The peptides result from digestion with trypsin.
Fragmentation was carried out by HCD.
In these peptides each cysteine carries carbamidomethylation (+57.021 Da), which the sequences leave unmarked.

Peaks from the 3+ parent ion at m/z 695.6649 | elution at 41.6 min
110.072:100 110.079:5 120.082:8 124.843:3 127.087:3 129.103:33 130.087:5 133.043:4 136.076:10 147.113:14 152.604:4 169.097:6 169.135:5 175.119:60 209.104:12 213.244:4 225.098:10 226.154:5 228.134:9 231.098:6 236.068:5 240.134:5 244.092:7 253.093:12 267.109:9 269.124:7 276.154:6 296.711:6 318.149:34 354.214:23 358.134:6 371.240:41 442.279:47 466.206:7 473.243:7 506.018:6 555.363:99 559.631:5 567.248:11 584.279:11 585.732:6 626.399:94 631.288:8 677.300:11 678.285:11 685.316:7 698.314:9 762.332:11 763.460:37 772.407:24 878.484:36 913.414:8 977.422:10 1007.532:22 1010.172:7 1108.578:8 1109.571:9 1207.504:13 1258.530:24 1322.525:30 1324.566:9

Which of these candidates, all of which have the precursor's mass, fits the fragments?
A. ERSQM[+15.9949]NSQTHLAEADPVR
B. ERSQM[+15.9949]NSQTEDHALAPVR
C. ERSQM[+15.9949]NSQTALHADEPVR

Result: B, ERSQM[+15.9949]NSQTEDHALAPVR.

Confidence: almost certain
Fragment ions: H immonium (110.072) | y5 (555.363) | y6 (626.399) | y1 (175.119) | y4 (442.279) | y3 (371.240) | y7 (763.460) | y8 (878.484) | b11 (1322.525) | b11-CH4SO (1258.530) | y3-NH3 (354.214) | y9 (1007.532) | b10 (1207.504) | internal-HA (209.104) | internal-DH (253.093) | b5-CH4SO (584.279) | internal-DH-CO (225.098) | b8 (977.422) | b8-CH4SO (913.414) | y10 (1108.578) | b2-NH3 (269.124) | internal-AP (169.097) | internal-TE (231.098)